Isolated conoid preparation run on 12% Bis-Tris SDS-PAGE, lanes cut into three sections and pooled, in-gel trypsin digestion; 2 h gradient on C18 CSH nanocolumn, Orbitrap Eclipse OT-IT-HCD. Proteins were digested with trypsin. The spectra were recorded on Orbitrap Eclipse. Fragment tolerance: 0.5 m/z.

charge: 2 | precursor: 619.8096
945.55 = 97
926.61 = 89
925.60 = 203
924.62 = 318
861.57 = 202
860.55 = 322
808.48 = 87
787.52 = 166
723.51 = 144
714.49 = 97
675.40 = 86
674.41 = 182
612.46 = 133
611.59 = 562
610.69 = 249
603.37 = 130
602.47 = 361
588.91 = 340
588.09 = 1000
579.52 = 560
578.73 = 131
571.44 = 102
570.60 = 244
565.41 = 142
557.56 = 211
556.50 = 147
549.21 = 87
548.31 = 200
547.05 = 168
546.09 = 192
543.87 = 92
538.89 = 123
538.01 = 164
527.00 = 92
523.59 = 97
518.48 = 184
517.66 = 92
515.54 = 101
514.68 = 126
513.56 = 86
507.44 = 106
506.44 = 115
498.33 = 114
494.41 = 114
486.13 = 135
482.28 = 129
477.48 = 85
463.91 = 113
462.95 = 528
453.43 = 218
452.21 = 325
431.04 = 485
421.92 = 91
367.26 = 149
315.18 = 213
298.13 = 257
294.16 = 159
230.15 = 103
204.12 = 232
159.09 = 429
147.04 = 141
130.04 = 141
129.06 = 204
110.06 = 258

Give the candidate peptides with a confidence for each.
WQHLKDHM(ox)K (99%)

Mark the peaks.
imm(H) at 110.06, y_1-H2O+ at 129.06, y_1+ at 147.04, y_2+ at 294.16, b_2-NH3+ at 298.13, b_2+ at 315.18, y_3+ at 431.04, b_3+ at 452.21, y_7++ at 462.95, y_8++ at 527.00, y_4+ at 546.09, b_4-NH3+ at 548.31, b_4-NH3+ iso1 at 549.21, b_4+ at 565.41, prec-H2O++ at 610.69, y_5+ at 674.41, y_6+ at 787.52, b_6+ at 808.48, y_7+ at 924.62, y_7+ iso1 at 925.60, b_7+ at 945.55

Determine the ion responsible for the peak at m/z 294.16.
The ion y_2+ accounts for m/z 294.16: the last 2 residues (MK), charge 1+.